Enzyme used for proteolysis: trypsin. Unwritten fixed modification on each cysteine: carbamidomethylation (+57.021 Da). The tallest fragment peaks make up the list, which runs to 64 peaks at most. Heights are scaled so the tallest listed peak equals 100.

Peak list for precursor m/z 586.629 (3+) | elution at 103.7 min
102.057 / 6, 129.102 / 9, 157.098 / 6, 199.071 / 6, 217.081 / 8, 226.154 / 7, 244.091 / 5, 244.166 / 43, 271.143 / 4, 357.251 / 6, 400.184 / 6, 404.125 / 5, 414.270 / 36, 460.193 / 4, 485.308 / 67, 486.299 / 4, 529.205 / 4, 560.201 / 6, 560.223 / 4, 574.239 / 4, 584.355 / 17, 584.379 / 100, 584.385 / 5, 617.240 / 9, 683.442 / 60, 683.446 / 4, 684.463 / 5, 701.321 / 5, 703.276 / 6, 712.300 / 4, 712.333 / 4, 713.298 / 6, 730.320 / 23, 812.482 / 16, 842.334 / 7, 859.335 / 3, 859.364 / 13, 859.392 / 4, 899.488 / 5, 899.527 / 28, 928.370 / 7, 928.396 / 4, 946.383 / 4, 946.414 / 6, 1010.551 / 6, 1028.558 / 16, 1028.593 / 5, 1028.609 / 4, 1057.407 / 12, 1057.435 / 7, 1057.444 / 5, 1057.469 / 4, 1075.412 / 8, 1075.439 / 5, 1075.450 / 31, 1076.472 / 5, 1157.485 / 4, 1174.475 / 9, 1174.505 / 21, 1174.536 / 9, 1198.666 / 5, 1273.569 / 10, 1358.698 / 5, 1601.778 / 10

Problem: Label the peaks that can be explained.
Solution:
* 244.166 = y2
* 357.251 = y3
* 414.270 = y4
* 485.308 = y5
* 584.379 = y6
* 683.446 = y7
* 812.482 = y8
* 899.527 = y9
* 1028.558 = y10
* 1198.666 = y12
* 1358.698 = y13
* 1601.778 = y15
* 157.098 = b2
* 271.143 = b3
* 400.184 = b4
* 560.223 = b5
* 617.240 = b6
* 730.320 = b7
* 859.364 = b8
* 946.383 = b9
* 1075.439 = b10
* 1174.505 = b11
* 1273.569 = b12
* 226.154 = y2-H2O
* 1010.551 = y10-H2O
* 712.300 = b7-H2O
* 713.298 = b7-NH3
* 842.334 = b8-NH3
* 928.396 = b9-H2O
* 1057.435 = b10-H2O
* 1157.485 = b11-NH3
* 129.102 = a2
* 199.071 = int ES-H2O
* 217.081 = int ES
* 404.125 = int NEC

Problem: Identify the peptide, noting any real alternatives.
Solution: GVNECGIESEVVAGLPK 0.99

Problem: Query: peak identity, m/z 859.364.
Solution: m/z 859.364 represents b8, namely the first 8 residues (GVNECGIE), charge 1+.

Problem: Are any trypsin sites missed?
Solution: Zero.

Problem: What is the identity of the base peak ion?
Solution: Ion: y6. m/z: 584.379. Corresponds to the last 6 residues (VAGLPK), charge 1+.